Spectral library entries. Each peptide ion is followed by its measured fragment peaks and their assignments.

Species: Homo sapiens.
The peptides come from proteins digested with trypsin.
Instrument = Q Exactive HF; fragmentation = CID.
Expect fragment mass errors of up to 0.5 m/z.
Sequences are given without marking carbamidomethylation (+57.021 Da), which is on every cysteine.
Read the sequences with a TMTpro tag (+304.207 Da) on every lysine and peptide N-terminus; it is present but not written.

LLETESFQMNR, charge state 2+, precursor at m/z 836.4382
305.3: 11
390.4: 22 a1
418.3: 60 b1
419.3: 10 b1 M+1
420.2: 10 y3
451.4: 11
531.4: 35 b2
532.4: 7 b2 M+1
548.2: 11 y4
632.4: 10 a3
646.5: 32
660.4: 52 b3
661.4: 9 b3 M+1
695.3: 11 y5
703.4: 8
738.5: 8
742.4: 11
761.5: 14 b4
770.4: 10
782.4: 66 y6
783.4: 12 y6 M+1
786.5: 9
792.5: 8
800.6: 9
804.6: 11
805.7: 10
814.6: 16
815.6: 9
818.5: 36
819.5: 11
827.7: 65 prec-H2O²⁺
828.6: 9
872.4: 10 b5-H2O
890.5: 42 b5
891.5: 8 b5 M+1
911.5: 14 y7
959.5: 12 b6-H2O
977.6: 19 b6
1012.4: 63 y8
1013.5: 16 y8 M+1
1026.5: 8
1106.6: 14 b7-H2O
1123.5: 10 y9-H2O
1124.6: 12 b7
1141.5: 52 y9
1142.5: 12 y9 M+1
1252.7: 24 b8
1254.6: 100 y10
1255.6: 24 y10 M+1
1367.7: 12
1442.7: 22
1496.7: 7
1497.7: 13 b10
1498.7: 10 b10 M+1
1499.7: 8
1510.7: 26
1511.7: 59
1512.7: 31
1513.8: 27
1514.8: 65
1515.8: 53
1516.7: 83
1517.7: 56
1518.7: 11
Match confidence: 99%